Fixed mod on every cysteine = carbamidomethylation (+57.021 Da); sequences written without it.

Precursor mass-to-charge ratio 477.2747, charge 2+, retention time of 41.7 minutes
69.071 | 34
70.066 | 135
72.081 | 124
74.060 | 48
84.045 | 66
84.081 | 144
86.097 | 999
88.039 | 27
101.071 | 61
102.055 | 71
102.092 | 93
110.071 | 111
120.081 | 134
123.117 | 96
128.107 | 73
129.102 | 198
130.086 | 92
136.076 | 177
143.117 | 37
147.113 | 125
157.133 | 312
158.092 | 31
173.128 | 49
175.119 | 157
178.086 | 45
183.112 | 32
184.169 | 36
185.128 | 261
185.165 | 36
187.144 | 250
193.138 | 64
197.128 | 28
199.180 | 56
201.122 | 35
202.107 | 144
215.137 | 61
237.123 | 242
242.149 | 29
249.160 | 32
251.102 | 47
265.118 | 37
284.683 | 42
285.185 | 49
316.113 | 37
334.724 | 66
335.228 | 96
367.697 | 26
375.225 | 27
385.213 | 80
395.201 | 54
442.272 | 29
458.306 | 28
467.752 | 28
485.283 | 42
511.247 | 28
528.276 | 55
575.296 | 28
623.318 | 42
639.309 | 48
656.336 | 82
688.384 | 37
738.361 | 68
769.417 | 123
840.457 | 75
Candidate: IAIQH[+15.9949]LDK
Reliability: 75%
Ions assigned: 86.097 is imm(L/I); 157.133 is a2; 185.128 is b2; 129.102 is y1-H2O; 84.081 is imm(K-NH3); 147.113 is y1; 769.417 is y6; 110.071 is imm(H); 130.086 is y1-NH3; 656.336 is y5; 385.213 is y6++; 840.457 is y7; 84.045 is imm(Q-NH3); 101.071 is imm(Q); 528.276 is y4; 395.201 is int. IQH[+15.9949]; 639.309 is y5-NH3; 242.149 is int. IQ; 511.247 is y4-NH3; 375.225 is y3; 88.039 is imm(D)

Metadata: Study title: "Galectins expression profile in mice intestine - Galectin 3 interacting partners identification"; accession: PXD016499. Sample origin: Mus musculus. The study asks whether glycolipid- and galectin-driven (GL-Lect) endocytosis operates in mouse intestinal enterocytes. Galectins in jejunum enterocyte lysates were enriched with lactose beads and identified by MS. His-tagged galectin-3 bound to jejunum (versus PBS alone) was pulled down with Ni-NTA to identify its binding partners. Cleaved with trypsin. Fragmentation by HCD.